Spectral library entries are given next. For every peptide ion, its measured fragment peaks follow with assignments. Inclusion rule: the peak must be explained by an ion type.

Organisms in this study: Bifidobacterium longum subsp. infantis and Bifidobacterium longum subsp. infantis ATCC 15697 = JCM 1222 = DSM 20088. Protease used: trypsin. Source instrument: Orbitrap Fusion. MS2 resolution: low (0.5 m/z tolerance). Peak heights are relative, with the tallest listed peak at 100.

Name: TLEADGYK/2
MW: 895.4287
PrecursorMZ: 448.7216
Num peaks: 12
187.20 31 a2+
215.15 22 b2+
344.16 4 b3+
367.27 2 y3+
439.77 7 precursor-H2O++
464.32 2 y4-H2O+
530.27 1 b5+
553.36 12 y5+
554.34 3 y5+ iso1
664.33 2 y6-H2O+
682.34 100 y6+
683.32 31 y6+ iso1
How sure: 99%

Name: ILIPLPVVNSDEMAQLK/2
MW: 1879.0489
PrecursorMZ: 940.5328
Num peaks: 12
340.20 2 b3+
550.47 4 b5+
665.91 14 y12++
719.41 1 y6+
770.95 100 y14++
827.45 15 y15++
1035.51 5 y9+
1036.51 2 y9+ iso1
1134.58 4 y10+
1135.58 2 y10+ iso1
1330.79 27 y12+
1540.84 24 y14+
How sure: 99%

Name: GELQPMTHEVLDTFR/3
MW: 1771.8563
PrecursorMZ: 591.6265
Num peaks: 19
187.07 4 b2+
300.17 12 b3+
410.23 3 b4-H2O+
423.26 2 y3+
428.24 17 b4+
429.25 3 b4+ iso1
492.17 4 y12+++
508.84 3 y8++
529.63 25 y13+++
538.31 9 y4+
561.81 15 b10++
618.34 6 b11++
651.40 17 y5+
652.40 6 y5+ iso1
664.33 3 y11-H2O++
673.40 100 y11++
728.40 5 y12-H2O++
737.39 18 y12++
793.94 35 y13++
How sure: 99%

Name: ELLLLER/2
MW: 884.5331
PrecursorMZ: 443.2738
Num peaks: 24
175.24 5 y1+
215.26 4 a2+
225.22 2 b2-H2O+
243.25 5 b2+
304.29 50 y2+
322.29 8 y5++
338.27 28 b3-H2O+
356.26 4 b3+
399.34 1 y3-H2O+
417.33 100 y3+
418.27 19 y3+ iso1
434.31 16 precursor-H2O++
451.33 38 b4-H2O+
452.30 10 b4-H2O+ iso1
469.36 3 b4+
530.41 31 y4+
531.38 8 y4+ iso1
564.37 38 b5-H2O+
565.39 12 b5-H2O+ iso1
582.45 1 b5+
643.48 15 y5+
644.45 5 y5+ iso1
693.45 6 b6-H2O+
694.46 2 b6-H2O+ iso1
How sure: 99%